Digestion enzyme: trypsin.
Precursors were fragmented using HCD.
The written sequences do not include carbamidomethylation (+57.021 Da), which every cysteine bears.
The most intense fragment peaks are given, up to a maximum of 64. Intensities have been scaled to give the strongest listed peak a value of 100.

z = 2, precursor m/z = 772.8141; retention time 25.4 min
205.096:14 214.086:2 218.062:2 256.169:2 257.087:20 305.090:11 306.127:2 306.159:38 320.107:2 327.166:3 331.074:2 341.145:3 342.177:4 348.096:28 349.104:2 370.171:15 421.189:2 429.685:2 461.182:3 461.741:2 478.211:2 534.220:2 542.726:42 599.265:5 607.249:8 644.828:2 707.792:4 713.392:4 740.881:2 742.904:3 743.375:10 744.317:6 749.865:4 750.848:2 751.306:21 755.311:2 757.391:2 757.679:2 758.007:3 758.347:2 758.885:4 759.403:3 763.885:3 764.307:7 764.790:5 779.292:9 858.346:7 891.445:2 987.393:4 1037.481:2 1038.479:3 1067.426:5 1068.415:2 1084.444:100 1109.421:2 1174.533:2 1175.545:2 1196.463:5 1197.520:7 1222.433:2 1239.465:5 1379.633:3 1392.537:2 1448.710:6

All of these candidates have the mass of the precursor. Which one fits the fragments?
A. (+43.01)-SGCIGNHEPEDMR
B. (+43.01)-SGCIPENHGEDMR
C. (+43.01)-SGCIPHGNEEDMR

B.

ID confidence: almost certain
Annotation: 306.159 = y2+ | 320.107 = a3+ | 341.145 = internal PEN | 348.096 = b3+ | 421.189 = y3+ | 429.685 = y7++ | 461.182 = b4+ | 534.220 = y9-NH3++ | 542.726 = y9++ | 599.265 = y10++ | 607.249 = y5+ | 707.792 = y12++ | 744.317 = y6+ | 764.307 = p-NH3++ | 858.346 = y7+ | 987.393 = y8+ | 1067.426 = y9-NH3+ | 1084.444 = y9+ | 1197.520 = y10+ | 1222.433 = b11-NH3+ | 1239.465 = b11+